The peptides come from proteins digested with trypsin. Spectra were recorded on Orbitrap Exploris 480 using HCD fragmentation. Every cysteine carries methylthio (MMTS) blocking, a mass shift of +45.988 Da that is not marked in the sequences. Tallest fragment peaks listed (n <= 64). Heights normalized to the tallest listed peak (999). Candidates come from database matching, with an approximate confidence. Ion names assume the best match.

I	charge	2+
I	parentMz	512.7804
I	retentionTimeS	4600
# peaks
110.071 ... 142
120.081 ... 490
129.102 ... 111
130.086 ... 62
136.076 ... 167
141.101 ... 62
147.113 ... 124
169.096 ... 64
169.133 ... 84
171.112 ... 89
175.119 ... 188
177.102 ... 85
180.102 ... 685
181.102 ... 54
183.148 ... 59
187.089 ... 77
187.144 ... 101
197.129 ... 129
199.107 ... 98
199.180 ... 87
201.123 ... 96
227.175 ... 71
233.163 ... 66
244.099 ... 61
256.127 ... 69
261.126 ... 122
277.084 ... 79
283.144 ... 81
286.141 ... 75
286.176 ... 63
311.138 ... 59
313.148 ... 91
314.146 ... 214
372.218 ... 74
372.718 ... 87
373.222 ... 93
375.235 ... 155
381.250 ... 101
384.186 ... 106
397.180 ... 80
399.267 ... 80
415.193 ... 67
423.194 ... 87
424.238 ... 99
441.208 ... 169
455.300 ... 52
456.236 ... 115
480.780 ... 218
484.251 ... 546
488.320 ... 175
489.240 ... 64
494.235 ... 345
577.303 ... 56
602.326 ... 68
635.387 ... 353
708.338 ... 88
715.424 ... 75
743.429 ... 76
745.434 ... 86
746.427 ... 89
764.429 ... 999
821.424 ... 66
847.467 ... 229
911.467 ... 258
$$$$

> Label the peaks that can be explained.
764.429: y6, 120.081: immonium F, 635.387: y5, 911.467: y7, 847.467: y7-CH4SO, 480.780: prec-CH4SO(2+), 175.119: y1, 488.320: y4, 375.235: y3, 197.129: b2-CH4SO, 261.126: b2, 456.236: y7(2+), 424.238: y7-CH4SO(2+), 746.427: y6-H2O

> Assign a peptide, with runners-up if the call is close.
IM[Oxidation]EFLSLR, very strong, 99%

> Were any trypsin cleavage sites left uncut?
No missed cleavages.

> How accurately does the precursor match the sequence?
Computed m/z 512.7784, giving +3.8 ppm error.

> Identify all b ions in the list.
b2.